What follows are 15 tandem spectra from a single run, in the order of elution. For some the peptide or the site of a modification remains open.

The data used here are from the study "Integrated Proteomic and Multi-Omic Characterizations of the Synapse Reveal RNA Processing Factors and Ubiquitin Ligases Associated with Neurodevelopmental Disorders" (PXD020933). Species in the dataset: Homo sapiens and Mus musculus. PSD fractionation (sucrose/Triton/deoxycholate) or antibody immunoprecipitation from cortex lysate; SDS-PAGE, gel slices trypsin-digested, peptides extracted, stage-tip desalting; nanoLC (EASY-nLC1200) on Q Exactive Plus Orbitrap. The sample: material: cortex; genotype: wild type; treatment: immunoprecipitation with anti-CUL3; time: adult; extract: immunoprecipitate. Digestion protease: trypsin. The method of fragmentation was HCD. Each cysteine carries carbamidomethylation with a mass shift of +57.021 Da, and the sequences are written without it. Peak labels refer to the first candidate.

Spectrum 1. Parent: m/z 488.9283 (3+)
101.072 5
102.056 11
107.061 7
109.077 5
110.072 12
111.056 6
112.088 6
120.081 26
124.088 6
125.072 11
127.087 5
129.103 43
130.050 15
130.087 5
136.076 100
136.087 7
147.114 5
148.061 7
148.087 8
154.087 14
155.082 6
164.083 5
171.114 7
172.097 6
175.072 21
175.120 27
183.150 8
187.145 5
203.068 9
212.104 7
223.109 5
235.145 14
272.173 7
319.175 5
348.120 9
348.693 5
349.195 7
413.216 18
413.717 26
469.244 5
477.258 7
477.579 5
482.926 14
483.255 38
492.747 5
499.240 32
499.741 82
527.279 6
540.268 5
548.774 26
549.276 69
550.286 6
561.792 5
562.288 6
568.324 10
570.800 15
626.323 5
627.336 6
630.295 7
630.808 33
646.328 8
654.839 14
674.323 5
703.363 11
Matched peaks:
- y1, 175.12
- y3, 319.18
- y9^2, 492.75
- y12^2, 626.32
- y13^2, 654.84
- b6, 568.32
- y6-NH3, 646.33
- b7-H2O^2, 349.20
- p-H2O^3, 482.93
- p-NH3^3, 483.26
- Imm-R-NH3, 112.09
- Imm-F, 120.08
Proposed peptide: RGGPISFSSSR(+14.02)SGR (very weak, 35%)

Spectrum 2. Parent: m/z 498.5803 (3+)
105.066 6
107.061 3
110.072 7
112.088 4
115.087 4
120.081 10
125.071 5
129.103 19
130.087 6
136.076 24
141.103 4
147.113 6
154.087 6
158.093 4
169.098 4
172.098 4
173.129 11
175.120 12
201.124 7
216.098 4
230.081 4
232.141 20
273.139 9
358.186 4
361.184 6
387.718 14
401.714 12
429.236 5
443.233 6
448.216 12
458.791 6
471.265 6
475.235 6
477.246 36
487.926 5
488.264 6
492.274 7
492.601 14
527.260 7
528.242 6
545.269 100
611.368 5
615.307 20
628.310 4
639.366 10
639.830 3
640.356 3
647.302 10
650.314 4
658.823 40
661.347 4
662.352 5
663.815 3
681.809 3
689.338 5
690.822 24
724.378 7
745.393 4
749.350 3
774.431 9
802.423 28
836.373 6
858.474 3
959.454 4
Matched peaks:
- y1, 175.12
- y2, 232.14
- y3, 361.18
- y4, 448.22
- y5, 545.27
- y5^2, 273.14
- y11^2, 647.30
- y12^2, 690.82
- b2, 201.12
- b4, 471.27
- b7, 802.42
- b7^2, 401.71
- b8^2, 475.24
- y1-NH3, 158.09
- y4-NH3^2, 216.10
- y5-H2O, 527.26
- y5-NH3, 528.24
- y6-CH4SO, 628.31
- y9-CH4SO, 959.45
- y11-CH4SO^2, 615.31
- y12-CH4SO^2, 658.82
- a2, 173.13
- a7, 774.43
- p-CH4SO^3, 477.25
- int. SNR, 358.19
- int. RP(+15.99)AF, 488.26
- Imm-R-NH3, 112.09
- Imm-F, 120.08
Proposed peptide: LSNRP(+15.99)AFM(+15.99)PSEGR (moderate, 65%)

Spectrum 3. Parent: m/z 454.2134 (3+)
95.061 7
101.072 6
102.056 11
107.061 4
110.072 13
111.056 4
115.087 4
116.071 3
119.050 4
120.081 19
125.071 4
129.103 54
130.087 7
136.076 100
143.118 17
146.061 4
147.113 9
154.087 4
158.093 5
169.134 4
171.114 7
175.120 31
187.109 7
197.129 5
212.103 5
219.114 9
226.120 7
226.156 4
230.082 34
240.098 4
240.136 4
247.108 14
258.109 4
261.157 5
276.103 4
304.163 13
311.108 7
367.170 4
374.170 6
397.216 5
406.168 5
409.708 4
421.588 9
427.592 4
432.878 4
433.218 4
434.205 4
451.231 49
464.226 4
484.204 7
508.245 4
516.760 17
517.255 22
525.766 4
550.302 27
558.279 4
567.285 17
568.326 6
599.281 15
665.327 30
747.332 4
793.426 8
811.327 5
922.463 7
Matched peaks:
- y1, 175.12
- y2, 304.16
- y3, 451.23
- y3^2, 226.12
- y4, 550.30
- y5, 665.33
- y6, 793.43
- y6^2, 397.22
- y7, 922.46
- y8^2, 525.77
- b2, 311.11
- b6, 811.33
- b6^2, 406.17
- y1-NH3, 158.09
- y3-H2O, 433.22
- y3-NH3, 434.21
- y8-H2O^2, 516.76
- y8-NH3^2, 517.26
- Imm-Q, 101.07
- Imm-E, 102.06
- Imm-F, 120.08
Proposed peptide: FM(+31.99)QEKDVFER (strong, 90%)
Cleavages seen: 8 of 9

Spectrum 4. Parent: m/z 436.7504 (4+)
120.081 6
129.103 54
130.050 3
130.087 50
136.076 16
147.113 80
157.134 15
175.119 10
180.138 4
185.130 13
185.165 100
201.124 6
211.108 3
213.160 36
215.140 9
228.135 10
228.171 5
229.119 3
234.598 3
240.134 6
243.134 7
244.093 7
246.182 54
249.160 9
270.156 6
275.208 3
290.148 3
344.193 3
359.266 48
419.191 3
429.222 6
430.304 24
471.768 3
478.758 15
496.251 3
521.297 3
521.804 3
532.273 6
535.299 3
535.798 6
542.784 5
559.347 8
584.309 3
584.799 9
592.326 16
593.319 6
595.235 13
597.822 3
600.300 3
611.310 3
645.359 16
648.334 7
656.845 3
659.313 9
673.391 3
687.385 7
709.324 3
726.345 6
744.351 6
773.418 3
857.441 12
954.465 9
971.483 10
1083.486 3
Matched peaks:
- y1, 147.11
- y2, 246.18
- y3, 359.27
- y3^2, 180.14
- y4, 430.30
- y5, 559.35
- y6, 673.39
- b2, 213.16
- b8^2, 478.76
- b9^2, 535.30
- b10^2, 592.33
- b11^2, 656.85
- y1-H2O, 129.10
- y1-NH3, 130.09
- y2-H2O, 228.17
- b11-NH3^2, 648.33
- a2, 185.17
- int. AL-CO, 157.13
- int. AL, 185.13
- int. DL-CO, 201.12
- int. LE-CO, 215.14
- int. LN, 228.14
- int. DL, 229.12
- int. LE, 243.13
- int. DQ, 244.09
- b9^2+i, 535.80
Proposed peptide: VLEKKDQDLNEALVK selected as M+2 (very strong, 99%)
Cleavages seen: 8 of 14; Taxon: Mus musculus

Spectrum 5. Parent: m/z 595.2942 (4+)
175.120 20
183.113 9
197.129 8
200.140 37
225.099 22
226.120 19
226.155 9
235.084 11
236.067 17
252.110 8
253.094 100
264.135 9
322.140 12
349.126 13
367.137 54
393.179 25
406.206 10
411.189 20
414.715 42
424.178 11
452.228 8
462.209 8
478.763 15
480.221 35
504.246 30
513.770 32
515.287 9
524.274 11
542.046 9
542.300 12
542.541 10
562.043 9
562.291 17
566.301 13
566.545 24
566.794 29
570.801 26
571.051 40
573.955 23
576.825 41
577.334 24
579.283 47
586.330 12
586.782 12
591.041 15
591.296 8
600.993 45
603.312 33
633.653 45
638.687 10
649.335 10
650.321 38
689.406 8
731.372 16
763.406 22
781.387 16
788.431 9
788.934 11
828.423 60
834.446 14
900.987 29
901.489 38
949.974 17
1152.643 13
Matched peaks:
- y1, 175.12
- y5, 603.31
- y6, 731.37
- y7, 828.42
- y7^2, 414.72
- y8^2, 478.76
- y10, 1152.64
- y10^2, 576.83
- y16^2, 949.97
- y16^3, 633.65
- b2, 253.09
- b3, 367.14
- b4, 480.22
- y7-NH3^2, 406.21
- y14-H3PO4^2, 788.43
- y16-H3PO4^2, 900.99
- b2-H2O, 235.08
- b3-H2O, 349.13
- b4-H2O, 462.21
- a2, 225.10
- a4, 452.23
- p-H3PO4^4, 570.80
- p-NH3^4, 591.04
- int. PV, 197.13
- int. PQ, 226.12
- int. PK, 226.16
- int. HN, 252.11
- p-H3PO4^4+i, 571.05
- p-NH3^4+i, 591.30
- y14-H3PO4^2+i, 788.93
- y16-H3PO4^2+i, 901.49
Proposed peptide: DHNIPQES(+79.97)PKPVKPQGELER (strong, 95%)
Cleavages seen: 9 of 19; Taxon: Mus musculus

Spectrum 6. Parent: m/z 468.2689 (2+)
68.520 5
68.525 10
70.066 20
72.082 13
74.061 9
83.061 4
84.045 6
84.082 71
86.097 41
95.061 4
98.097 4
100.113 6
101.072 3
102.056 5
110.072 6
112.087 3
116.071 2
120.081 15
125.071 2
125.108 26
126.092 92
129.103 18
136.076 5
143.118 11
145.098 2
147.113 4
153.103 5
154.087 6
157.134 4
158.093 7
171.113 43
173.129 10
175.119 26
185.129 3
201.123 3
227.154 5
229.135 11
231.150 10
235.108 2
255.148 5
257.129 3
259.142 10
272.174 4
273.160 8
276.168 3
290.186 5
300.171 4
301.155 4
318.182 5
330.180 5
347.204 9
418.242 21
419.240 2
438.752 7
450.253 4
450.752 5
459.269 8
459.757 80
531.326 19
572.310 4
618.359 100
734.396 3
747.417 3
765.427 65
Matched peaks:
- y1, 175.12
- y2, 276.17
- y3, 347.20
- y4, 418.24
- y5, 531.33
- y6, 618.36
- y7, 765.43
- b1, 171.11
- b2, 318.18
- y1-NH3, 158.09
- y2-NH3, 259.14
- y3-NH3, 330.18
- y7-H2O, 747.42
- b2-H2O, 300.17
- b2-NH3, 301.16
- b5-NH3, 572.31
- a1, 143.12
- a2, 290.19
- p-H2O^2, 459.27
- p-NH3^2, 459.76
- int. LA-CO, 157.13
- int. SL-CO, 173.13
- int. LA, 185.13
- int. SL, 201.12
- int. FS, 235.11
- Imm-T, 74.06
- Imm-K-NH3, 84.08
- Imm-L/I, 86.10
- Imm-R-NH3, 112.09
- Imm-F, 120.08
Proposed peptide: (+42.01)-KFSLAATR (strong, 90%)
Cleavages seen: 7 of 7

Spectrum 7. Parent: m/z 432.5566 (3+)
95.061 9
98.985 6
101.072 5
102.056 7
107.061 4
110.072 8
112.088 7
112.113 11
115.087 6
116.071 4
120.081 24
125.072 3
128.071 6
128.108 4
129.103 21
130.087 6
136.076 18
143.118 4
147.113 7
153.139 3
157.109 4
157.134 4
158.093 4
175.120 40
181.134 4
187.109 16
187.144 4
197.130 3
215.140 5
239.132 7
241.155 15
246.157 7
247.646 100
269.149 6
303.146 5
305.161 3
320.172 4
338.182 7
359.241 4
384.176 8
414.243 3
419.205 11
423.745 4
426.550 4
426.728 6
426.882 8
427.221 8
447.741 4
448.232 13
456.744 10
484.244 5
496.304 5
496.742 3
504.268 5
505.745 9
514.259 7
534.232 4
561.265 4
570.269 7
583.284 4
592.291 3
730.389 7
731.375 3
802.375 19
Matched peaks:
- y1, 175.12
- y3^2, 247.65
- y4^2, 305.16
- y6^2, 456.74
- y7^2, 514.26
- b2, 269.15
- b3, 384.18
- b6, 802.38
- b8^2, 561.27
- y1-H2O, 157.11
- y1-NH3, 158.09
- y3-NH3^2, 239.13
- y4-NH3, 592.29
- y6-H2O^2, 447.74
- y6-NH3^2, 448.23
- y7-NH3^2, 505.75
- y8-NH3^2, 570.27
- a1, 112.11
- a2, 241.16
- p-H2O^3, 426.55
- p-NH3^3, 426.88
- int. YR, 320.17
- int. DFR, 419.21
- int. DFRD, 534.23
- Imm-E, 102.06
- Imm-R-NH3, 112.09
- Imm-F, 120.08
- Imm-Y, 136.08
Proposed peptide: (+26.02)-LEDFRDYRR (strong, 90%)
Cleavages seen: 5 of 8

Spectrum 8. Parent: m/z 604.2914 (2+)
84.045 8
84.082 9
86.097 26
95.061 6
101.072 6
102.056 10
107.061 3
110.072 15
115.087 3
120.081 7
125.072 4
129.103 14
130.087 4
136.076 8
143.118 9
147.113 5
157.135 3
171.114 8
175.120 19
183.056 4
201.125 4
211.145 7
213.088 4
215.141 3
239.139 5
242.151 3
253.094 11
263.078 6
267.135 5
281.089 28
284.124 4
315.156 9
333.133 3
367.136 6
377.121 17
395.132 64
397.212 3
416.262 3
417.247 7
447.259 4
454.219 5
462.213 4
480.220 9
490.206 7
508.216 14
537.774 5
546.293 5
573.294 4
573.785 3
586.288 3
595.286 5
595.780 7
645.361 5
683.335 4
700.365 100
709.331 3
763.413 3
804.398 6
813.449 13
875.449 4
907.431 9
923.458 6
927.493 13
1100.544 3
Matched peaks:
- y1, 175.12
- y3, 417.25
- y4, 546.29
- y6, 700.37
- y7, 813.45
- y8, 927.49
- b2, 281.09
- b3, 395.13
- b4, 508.22
- y5-NH3, 586.29
- y6-NH3, 683.34
- b2-H2O, 263.08
- b3-H2O, 377.12
- b4-H2O, 490.21
- a2, 253.09
- a3, 367.14
- a4, 480.22
- p-H2O^2, 595.29
- p-NH3^2, 595.78
- int. IP, 211.15
- int. PGE, 284.12
- int. IPGE, 397.21
- Imm-E-H2O, 84.05
- Imm-L/I, 86.10
- Imm-E, 102.06
- Imm-H, 110.07
Proposed peptide: (+27.99)-DHNIPGELER (moderate, 80%)

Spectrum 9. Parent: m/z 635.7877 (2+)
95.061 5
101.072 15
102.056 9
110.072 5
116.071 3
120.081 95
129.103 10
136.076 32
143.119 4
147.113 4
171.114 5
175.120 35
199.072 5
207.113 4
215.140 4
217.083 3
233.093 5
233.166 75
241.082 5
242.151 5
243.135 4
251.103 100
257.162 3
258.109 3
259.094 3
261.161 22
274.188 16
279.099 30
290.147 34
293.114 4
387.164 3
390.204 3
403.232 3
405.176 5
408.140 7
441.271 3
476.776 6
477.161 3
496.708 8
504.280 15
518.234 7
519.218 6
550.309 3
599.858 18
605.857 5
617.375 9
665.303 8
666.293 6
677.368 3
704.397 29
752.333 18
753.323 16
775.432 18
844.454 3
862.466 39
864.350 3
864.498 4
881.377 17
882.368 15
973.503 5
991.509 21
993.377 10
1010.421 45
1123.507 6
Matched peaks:
- y1, 175.12
- y2, 290.15
- y4, 518.23
- y5, 665.30
- y6, 752.33
- y7, 881.38
- y8, 1010.42
- y9, 1123.51
- b2, 261.16
- b3, 390.20
- y3-NH3, 387.16
- y7-NH3, 864.35
- y8-H2O^2, 496.71
- a2, 233.17
- int. ES-H2O, 199.07
- int. LQ(+0.98)-CO, 215.14
- int. ES, 217.08
- int. Q(+0.98)E-H2O, 241.08
- int. LQ(+0.98), 243.14
- int. Q(+0.98)E, 259.09
- Imm-E, 102.06
- Imm-F, 120.08
Proposed peptide: FLQ(+0.98)ESFNNDR (strong, 90%); alternatively FLQESFNN(+0.98)DR (very weak, 10%)
The doubt is over which residue is modified.
Cleavages seen: 8 of 9

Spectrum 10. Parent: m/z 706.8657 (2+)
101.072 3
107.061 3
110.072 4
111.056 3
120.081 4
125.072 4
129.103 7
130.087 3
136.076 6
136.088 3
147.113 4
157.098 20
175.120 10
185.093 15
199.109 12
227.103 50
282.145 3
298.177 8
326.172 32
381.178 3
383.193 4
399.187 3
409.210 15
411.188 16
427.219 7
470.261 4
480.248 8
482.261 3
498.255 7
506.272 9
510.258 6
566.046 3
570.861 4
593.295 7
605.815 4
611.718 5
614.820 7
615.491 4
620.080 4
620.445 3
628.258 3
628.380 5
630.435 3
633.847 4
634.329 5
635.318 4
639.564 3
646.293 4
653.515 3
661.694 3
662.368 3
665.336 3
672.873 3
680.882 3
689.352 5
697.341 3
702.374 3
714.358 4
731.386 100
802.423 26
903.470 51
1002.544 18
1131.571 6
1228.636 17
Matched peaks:
- y1, 175.12
- y4, 506.27
- y6, 634.33
- y7, 731.39
- y8, 802.42
- y9, 903.47
- y10, 1002.54
- y11, 1131.57
- y12, 1228.64
- y12^2, 614.82
- b2, 185.09
- b3, 282.15
- b4, 411.19
- b5, 510.26
- y7-NH3, 714.36
- y12-H2O^2, 605.82
- b6-H2O, 593.30
- a2, 157.10
- a4, 383.19
- a5, 482.26
- int. PE-CO, 199.11
- int. PE, 227.10
- int. PEV, 326.17
- int. PEVT, 427.22
- int. PEVTA, 498.26
- Imm-Y, 136.08
Proposed peptide: (+26.02)-SAPEVTAPGAPAYR (strong, 85%)
Cleavages seen: 9 of 13

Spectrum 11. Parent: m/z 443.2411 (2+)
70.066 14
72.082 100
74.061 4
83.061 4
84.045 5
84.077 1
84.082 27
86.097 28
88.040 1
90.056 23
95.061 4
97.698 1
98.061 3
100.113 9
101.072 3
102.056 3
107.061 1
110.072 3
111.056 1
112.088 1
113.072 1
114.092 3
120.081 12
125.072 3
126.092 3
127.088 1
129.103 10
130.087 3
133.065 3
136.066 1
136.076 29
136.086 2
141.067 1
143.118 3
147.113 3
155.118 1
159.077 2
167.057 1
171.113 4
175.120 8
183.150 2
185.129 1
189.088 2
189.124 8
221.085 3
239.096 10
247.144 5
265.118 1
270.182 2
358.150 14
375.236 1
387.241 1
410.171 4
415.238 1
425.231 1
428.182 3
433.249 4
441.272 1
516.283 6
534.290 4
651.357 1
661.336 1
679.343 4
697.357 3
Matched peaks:
- y1, 90.06
- y2, 189.12
- b1, 171.11
- b2, 270.18
- b3, 433.25
- b4, 534.29
- b5, 697.36
- b3-H2O, 415.24
- b4-H2O, 516.28
- b5-H2O, 679.34
- a1, 143.12
- int. YT, 265.12
- int. YTY-H2O, 410.17
- int. YTY, 428.18
- Imm-V, 72.08
- Imm-T, 74.06
- Imm-K-NH3, 84.08
- Imm-Y, 136.08
Proposed peptide: (+42.01)-KVYTYVA (moderate, 80%)

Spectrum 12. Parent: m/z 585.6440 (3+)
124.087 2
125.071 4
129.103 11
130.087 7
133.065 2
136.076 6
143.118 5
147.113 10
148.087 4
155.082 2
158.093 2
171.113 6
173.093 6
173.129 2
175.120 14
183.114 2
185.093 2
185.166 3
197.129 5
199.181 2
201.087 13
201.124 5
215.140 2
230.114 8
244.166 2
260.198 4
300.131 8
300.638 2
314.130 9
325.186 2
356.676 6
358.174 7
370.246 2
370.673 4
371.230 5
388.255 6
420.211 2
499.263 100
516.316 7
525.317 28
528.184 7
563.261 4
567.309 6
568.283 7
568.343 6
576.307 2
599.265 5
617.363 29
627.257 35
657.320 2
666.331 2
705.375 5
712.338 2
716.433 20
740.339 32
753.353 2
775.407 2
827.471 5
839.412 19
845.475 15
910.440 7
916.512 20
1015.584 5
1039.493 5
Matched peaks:
- y1, 147.11
- y2, 260.20
- y3, 388.26
- y4, 516.32
- y5, 617.36
- y6, 716.43
- y7, 845.48
- y8, 916.51
- y9, 1015.58
- b4, 528.18
- b5, 627.26
- b5^2, 314.13
- b6, 740.34
- b6^2, 370.67
- b7, 839.41
- b7^2, 420.21
- b8, 910.44
- b9, 1039.49
- y1-H2O, 129.10
- y1-NH3, 130.09
- y3-H2O, 370.25
- y3-NH3, 371.23
- y7-H2O, 827.47
- b5-CH4SO, 563.26
- b7-CH4SO, 775.41
- a5, 599.27
- int. VA-CO, 143.12
- int. VA, 171.11
- int. AE-CO, 173.09
- int. VT-CO, 173.13
- int. VT-H2O, 183.11
- int. AE, 201.09
- int. VT, 201.12
- int. TQ, 230.11
- int. TQQ, 358.17
Proposed peptide: M(+15.99)Q(+0.98)HNVLVAEVTQQLK (weak, 50%); alternatively M(+15.99)QHN(+0.98)VLVAEVTQQLK (weak, 45%)
The doubt is over which residue is modified.

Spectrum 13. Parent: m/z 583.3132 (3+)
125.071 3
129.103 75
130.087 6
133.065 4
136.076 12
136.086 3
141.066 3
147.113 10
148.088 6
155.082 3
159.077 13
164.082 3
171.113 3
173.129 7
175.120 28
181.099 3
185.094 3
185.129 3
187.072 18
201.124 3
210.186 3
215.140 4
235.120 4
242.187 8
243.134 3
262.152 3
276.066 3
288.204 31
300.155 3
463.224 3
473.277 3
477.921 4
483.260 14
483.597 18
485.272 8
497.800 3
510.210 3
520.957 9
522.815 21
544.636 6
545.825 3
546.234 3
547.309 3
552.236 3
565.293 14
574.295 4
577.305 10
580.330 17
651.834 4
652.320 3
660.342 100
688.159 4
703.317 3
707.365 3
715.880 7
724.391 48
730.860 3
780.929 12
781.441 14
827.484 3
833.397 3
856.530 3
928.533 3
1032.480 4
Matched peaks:
- y1, 175.12
- y2, 288.20
- y8^2, 473.28
- y9^2, 522.82
- y10^2, 580.33
- y11^2, 660.34
- y12^2, 724.39
- y12^3, 483.26
- y13^2, 780.93
- y13^3, 520.96
- y14^3, 544.64
- b2, 187.07
- b3, 300.16
- b6, 703.32
- y7-NH3, 827.48
- y8-NH3, 928.53
- y11-NH3^2, 651.83
- y12-NH3^2, 715.88
- a2, 159.08
- p-NH3^3, 577.31
- int. VT-CO, 173.13
- int. AL, 185.13
- int. VT, 201.12
- int. EI-CO, 215.14
- int. LK, 242.19
- int. EI, 243.13
- int. CD, 276.07
- y12^3+i, 483.60
Proposed peptide: DALKCDVTSALREIR selected as M+1 (very strong, 99%)
Cleavages seen: 9 of 14

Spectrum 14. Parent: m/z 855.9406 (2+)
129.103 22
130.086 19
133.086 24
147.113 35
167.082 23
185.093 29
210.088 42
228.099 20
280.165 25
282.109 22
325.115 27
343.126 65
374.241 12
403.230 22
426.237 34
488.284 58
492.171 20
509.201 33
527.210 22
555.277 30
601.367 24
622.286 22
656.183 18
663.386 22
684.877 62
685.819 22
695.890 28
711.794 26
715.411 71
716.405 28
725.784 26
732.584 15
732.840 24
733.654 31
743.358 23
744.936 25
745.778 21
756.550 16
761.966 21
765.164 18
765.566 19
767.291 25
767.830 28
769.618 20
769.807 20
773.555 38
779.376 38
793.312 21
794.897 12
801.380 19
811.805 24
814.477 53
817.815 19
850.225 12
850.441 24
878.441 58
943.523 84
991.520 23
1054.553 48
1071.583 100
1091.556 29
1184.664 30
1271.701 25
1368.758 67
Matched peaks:
- y1, 147.11
- y3, 374.24
- y4, 488.28
- y5, 601.37
- y6, 715.41
- y7, 814.48
- y8, 943.52
- y9, 1071.58
- y10, 1184.66
- y11, 1271.70
- y12, 1368.76
- y12^2, 684.88
- b2, 228.10
- b3, 343.13
- b5, 527.21
- y1-H2O, 129.10
- y1-NH3, 130.09
- y9-NH3, 1054.55
- b2-H2O, 210.09
- b3-H2O, 325.12
- b5-H2O, 509.20
- b6-H2O, 622.29
- int. PS-H2O, 167.08
- int. PS, 185.09
- int. PSLQ, 426.24
- int. PSLQE, 555.28
Proposed peptide: (+42.01)-ANDPSLQEVNLNNIK (moderate, 80%)

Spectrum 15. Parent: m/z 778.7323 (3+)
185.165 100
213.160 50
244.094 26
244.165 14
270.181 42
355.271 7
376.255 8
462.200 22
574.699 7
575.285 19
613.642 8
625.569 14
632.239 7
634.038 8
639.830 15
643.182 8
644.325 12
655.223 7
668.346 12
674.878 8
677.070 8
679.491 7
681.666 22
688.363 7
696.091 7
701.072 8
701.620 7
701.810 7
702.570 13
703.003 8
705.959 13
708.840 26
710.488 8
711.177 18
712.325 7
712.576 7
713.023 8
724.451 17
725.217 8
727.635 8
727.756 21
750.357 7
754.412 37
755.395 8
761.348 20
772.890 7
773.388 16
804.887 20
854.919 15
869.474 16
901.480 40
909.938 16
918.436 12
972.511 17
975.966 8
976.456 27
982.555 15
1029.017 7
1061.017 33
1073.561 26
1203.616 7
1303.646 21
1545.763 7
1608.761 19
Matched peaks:
- y3, 376.26
- y7, 754.41
- y8, 901.48
- y9, 972.51
- y10, 1073.56
- y12, 1303.65
- y15, 1608.76
- y15^2, 804.89
- y17^2, 918.44
- y18^2, 975.97
- y20^2, 1061.02
- b2, 213.16
- b3, 270.18
- y15-CH4SO^2, 772.89
- y17-NH3^2, 909.94
- y20-CH4SO^2, 1029.02
- a2, 185.17
- int. DQ, 244.09
- y15-CH4SO^2+i, 773.39
Proposed peptide: IVGLDQVTGM(+15.99)TETAFGSAYKTK selected as M+1 (very strong, 99%)
Cleavages seen: 11 of 21